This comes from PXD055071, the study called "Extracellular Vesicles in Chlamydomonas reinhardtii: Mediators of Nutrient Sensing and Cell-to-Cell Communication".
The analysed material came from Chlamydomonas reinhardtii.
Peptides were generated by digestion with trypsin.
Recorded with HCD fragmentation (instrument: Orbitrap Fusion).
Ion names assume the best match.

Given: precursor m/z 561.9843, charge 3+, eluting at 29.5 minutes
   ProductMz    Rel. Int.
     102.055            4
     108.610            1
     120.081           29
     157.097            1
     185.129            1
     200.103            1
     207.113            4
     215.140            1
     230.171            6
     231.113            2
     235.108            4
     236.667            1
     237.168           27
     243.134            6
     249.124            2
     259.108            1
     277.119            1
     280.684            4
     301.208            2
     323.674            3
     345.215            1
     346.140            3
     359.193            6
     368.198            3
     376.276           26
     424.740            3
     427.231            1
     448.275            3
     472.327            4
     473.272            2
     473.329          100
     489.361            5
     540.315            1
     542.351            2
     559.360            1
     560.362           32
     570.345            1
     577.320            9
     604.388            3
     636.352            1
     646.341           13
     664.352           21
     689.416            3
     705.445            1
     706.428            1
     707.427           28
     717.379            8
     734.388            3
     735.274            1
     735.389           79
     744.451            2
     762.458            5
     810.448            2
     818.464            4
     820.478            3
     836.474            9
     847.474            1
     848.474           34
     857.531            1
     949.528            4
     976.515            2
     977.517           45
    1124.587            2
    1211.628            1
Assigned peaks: y1 (376.276), y2 (473.329), y2(2+) (237.168), y3 (560.362), y3(2+) (280.684), y4 (707.427), y5 (836.474), b1 (301.208), b2 (448.275), b3 (577.320), b4 (664.352), b5 (735.389), b6 (848.474), b7 (977.517), b8 (1124.587), b9 (1211.628), y3-18 (542.351), y4-18 (689.416), y4-18(2+) (345.215), y5-18 (818.464), b4-18 (646.341), b5-18 (717.379), a6 (820.478), internal AL (185.129), internal FS-28 (207.113), internal LE-28 (215.140), internal FS (235.108), internal LE (243.134), internal FE-28 (249.124), internal FE-18 (259.108), internal FE (277.119), immonium E (102.055), immonium F (120.081), cleaved tag (230.171)
Assignment: (+229.16)-AFESALEFSPK(+229.16) (confidence 99%)
Elemental formula: C73[13C]8H124N14[15N]2O22
Calculated monoisotopic mass: 1682.9285 Da
Error: +1.5 ppm
Matched intensity: 88%
Cleavages seen: 10 of 10
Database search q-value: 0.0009
Precursor neutral mass: 1682.931 Da